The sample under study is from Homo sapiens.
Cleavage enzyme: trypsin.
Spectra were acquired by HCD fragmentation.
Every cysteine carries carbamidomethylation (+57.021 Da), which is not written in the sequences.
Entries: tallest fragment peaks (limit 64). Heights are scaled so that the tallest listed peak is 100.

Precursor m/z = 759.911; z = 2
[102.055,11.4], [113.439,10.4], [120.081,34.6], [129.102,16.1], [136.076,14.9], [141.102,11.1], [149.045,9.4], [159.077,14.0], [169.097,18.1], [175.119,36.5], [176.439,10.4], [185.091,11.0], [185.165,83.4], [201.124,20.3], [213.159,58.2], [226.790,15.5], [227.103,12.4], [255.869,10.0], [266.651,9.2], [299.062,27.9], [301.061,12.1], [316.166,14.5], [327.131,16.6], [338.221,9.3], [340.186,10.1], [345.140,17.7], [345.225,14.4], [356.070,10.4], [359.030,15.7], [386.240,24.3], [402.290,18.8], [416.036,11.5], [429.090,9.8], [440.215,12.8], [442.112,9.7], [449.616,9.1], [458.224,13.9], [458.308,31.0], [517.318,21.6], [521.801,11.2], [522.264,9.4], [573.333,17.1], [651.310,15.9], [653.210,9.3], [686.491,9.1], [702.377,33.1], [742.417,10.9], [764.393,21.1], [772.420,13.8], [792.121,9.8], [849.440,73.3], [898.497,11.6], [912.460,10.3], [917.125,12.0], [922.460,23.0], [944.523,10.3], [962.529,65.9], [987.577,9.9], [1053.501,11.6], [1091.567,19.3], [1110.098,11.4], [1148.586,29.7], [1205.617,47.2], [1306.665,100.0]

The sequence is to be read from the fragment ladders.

The uncharged mass of the precursor at m/z 759.911 (2+) is 1517.807 Da.

y ladder from the C-terminus, baseline water + proton = 19.018:
y1 175.119: +156.101 = R
y3 345.225: +170.106 = a gap that could be A + V, or G + L/I
y4 458.308: +113.083 = L/I
y5 573.333: +115.025 = D
y6 702.377: +129.044 = E
y7 849.440: +147.063 = F
y8 962.529: +113.089 = L/I
y9 1091.567: +129.038 = E
y10 1148.586: +57.019 = G
y11 1205.617: +57.031 = G
y12 1306.665: +101.048 = T
Final y -> MH+: 212.15 = a gap that could be L/I + V

From these steps alone: [212.15]TGGELFEDL[170.106]R. L stands for leucine or isoleucine, which have the same mass.

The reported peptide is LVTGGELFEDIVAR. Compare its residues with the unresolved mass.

212.15: LV, 212.152 by calculation
170.106: VA, 170.106 by calculation
Calculated mass 1517.809 Da; observed 1517.807 Da.

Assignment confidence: 99%
Labelled peaks: 175.12 -> y1 +R, 345.23 -> y3 +VA, 458.31 -> y4 +I, 573.33 -> y5 +D, 702.38 -> y6 +E, 849.44 -> y7 +F, 962.53 -> y8 +L, 1091.57 -> y9 +E, 1148.59 -> y10 +G, 1205.62 -> y11 +G, 1306.67 -> y12 +T, 213.16 -> b2 +LV, 944.52 -> y8-H2O, 185.17 -> a2, 159.08 -> TG internal, 201.12 -> VT internal, 345.14 -> TGGE internal, 102.06 -> imm. E, 120.08 -> imm. F